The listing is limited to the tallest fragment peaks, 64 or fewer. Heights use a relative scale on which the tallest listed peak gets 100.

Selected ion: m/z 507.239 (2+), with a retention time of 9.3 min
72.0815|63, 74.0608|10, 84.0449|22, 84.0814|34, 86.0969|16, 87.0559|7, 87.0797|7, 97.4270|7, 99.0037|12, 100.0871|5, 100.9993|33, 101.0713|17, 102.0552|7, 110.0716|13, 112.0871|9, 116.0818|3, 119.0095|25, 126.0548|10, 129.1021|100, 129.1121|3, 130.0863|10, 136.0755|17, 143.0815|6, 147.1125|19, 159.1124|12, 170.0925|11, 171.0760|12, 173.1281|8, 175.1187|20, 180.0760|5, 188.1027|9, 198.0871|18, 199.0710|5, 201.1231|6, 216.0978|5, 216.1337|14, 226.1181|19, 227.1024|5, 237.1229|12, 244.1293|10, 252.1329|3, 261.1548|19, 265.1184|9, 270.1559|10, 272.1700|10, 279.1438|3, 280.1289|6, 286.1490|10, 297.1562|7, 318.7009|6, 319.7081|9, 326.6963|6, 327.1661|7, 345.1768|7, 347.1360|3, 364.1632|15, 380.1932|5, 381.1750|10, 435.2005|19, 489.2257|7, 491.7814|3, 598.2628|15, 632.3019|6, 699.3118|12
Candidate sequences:
1. QSVTYACNK [very high]
Molecular formula: C42H68N12O15S
Monoisotopic mass: 1012.4648 Da
Protein match: Complement decay-accelerating factor (CD55, P08174)
Protein positions: 247-255
Observed mass: 1012.463 Da
Peak labels: 129.1021 is y1-H2O, 72.0815 is imm. V, 84.0814 is imm. K-NH3, 84.0449 is imm. Q-NH3, 261.1548 is y2, 147.1125 is y1, 435.2005 is y4, 198.0871 is b2-H2O, 136.0755 is imm. Y, 101.0713 is a1, 598.2628 is y5, 364.1632 is y3, 699.3118 is y6, 74.0608 is imm. T, 130.0863 is y1-NH3, 244.1293 is y2-NH3, 188.1027 is a2, 87.0559 is imm. N, 297.1562 is b3-H2O, 632.3019 is b6-H2O, 216.0978 is b2, 199.0710 is b2-NH3, 347.1360 is y3-NH3

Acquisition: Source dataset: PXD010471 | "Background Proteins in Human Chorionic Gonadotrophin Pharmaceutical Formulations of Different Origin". organism=Homo sapiens. Enzyme used for proteolysis: trypsin. Instrument used: Q Exactive. Fragmentation used: HCD.